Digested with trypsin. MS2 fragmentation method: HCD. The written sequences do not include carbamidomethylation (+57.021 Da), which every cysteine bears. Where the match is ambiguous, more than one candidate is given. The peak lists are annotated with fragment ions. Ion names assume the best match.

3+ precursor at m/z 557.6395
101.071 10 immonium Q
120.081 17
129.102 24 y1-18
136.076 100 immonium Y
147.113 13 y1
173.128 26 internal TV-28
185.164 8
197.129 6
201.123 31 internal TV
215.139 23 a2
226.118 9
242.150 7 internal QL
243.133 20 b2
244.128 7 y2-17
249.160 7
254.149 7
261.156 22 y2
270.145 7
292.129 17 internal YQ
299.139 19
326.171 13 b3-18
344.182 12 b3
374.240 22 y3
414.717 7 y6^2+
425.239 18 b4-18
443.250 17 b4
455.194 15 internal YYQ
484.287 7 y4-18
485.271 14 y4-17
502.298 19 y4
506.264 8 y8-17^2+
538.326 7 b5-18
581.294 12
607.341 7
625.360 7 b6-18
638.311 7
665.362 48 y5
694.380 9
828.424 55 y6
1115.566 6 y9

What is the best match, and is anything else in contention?
LETVISSIYYQLNK
Confidence in the match: near certain
Close rivals: none close